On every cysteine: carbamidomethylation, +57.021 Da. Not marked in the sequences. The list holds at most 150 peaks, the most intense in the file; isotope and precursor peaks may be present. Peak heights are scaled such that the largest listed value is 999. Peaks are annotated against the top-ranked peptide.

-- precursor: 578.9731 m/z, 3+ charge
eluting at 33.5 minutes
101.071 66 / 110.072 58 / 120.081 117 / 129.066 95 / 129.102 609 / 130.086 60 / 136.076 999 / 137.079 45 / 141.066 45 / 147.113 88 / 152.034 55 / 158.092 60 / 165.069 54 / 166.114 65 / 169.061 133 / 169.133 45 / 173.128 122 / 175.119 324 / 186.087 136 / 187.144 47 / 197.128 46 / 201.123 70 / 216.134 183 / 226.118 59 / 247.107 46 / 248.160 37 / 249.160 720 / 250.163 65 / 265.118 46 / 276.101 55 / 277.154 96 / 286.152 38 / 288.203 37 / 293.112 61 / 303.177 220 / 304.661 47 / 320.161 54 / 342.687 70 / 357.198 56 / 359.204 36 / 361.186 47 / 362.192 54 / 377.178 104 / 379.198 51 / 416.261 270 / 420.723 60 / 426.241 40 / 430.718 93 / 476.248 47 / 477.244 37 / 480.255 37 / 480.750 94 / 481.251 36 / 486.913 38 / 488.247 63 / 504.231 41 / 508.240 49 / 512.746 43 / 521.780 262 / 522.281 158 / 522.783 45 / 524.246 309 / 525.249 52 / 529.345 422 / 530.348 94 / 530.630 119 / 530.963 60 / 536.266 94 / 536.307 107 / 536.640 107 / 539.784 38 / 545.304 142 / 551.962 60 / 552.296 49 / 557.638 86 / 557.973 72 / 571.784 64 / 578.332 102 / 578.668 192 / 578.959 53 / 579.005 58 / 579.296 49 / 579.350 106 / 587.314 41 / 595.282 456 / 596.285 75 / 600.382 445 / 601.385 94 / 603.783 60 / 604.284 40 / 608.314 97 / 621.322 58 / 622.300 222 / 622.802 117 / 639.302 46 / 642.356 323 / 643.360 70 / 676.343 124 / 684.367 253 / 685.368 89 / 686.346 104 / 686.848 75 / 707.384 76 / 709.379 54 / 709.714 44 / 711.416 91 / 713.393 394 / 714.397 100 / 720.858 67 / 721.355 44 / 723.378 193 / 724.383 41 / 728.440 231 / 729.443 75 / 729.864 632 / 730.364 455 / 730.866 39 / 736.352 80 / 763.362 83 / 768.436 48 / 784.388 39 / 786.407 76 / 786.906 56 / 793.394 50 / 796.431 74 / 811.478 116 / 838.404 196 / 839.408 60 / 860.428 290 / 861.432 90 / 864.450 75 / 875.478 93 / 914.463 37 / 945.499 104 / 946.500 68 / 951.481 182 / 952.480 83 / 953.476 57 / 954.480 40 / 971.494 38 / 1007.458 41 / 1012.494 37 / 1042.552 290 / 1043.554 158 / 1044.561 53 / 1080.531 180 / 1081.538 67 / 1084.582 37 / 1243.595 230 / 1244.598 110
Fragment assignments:
m/z 175.119: y1
m/z 303.177: y3
m/z 416.261: y4
m/z 529.345: y5
m/z 600.382: y6
m/z 728.440: y7
m/z 875.478: y8
m/z 642.356: b6
m/z 713.393: b7
m/z 357.198: b7(2+)
m/z 860.428: b8
m/z 430.718: b8(2+)
m/z 1007.458: b9
m/z 504.231: b9(2+)
m/z 603.783: b11(2+)
m/z 158.092: y1-NH3
m/z 286.152: y3-NH3
m/z 711.416: y7-NH3
m/z 811.478: y8-CH4SO
m/z 120.081: b2-NH3(2+)
m/z 796.431: b8-CH4SO
m/z 557.638: prec-CH4SO(3+)
m/z 101.071: imm. Q
m/z 530.348: y5+i
m/z 557.973: prec-CH4SO(3+)+i
m/z 601.385: y6+i
m/z 604.284: b11(2+)+i
m/z 643.360: b6+i
m/z 714.397: b7+i
m/z 729.443: y7+i
m/z 861.432: b8+i
Proposed peptides:
1) VRISADAM[+15.9949]M[+15.9949]QALLGAR (very strong)
Mods: oxidation on M8 and oxidation on M9 | Calculated mass: 1733.8917 Da | Mass error: +3.3 ppm | Explained intensity: 26% | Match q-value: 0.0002 | Protein match: Troponin I, cardiac muscle (TNNI3, P19429) | Location: 147-162 | Species: Homo sapiens | Precursor neutral mass: 1733.897 Da

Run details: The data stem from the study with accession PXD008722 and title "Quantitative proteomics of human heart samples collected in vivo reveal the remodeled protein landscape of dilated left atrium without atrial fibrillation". Organism of origin: Homo sapiens. Sample details: material: right atrium biopsy; clinical group: mitral valve regurgitation; fraction: 10. The proteins underwent trypsin digestion. These are HCD spectra acquired on Q Exactive.